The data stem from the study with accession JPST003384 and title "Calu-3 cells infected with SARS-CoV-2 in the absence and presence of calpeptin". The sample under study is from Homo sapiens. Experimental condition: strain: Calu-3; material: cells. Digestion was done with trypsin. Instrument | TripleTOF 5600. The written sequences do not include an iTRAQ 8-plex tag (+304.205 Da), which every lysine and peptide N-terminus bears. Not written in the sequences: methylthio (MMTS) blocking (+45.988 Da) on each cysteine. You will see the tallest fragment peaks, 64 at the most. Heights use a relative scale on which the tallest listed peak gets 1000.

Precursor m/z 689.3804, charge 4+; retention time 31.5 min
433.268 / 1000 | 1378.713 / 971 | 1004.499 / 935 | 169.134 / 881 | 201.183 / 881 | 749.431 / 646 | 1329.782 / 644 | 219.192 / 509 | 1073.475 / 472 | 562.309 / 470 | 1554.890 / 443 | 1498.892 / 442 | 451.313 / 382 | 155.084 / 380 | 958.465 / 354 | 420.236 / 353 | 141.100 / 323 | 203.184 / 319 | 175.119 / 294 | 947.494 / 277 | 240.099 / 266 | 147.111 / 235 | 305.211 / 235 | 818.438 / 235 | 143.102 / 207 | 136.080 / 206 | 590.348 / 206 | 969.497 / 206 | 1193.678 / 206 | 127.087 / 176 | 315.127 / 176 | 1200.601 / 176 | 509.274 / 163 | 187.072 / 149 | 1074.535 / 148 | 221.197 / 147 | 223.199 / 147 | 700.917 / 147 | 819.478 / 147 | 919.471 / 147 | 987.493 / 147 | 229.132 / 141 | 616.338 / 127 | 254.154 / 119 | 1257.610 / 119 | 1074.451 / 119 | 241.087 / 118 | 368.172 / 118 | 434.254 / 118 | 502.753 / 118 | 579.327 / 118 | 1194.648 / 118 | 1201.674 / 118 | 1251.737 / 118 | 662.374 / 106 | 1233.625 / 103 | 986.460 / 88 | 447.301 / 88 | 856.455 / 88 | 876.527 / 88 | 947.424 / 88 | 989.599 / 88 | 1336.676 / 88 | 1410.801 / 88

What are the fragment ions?
b1 433.268 | b6 1004.499 | y11++ 749.431 | y9 1329.782 | b2 562.309 | y12 1554.890 | y1 451.313 | cleaved tag 305.211 | b4 818.438 | internal QEG 315.127 | b8 1200.601 | y10++ 700.917 | a3 662.374 | y6 989.599 | b10-H2O 1336.676

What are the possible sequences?
1) QEQQEGPVGPAPSRPALQEK	99%

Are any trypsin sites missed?
Zero.

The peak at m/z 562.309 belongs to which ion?
The identity of the m/z 562.309 peak is b2: the first 2 residues (QE), charge 1+.

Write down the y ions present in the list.
y1, y6, y9, y10, y11 and y12.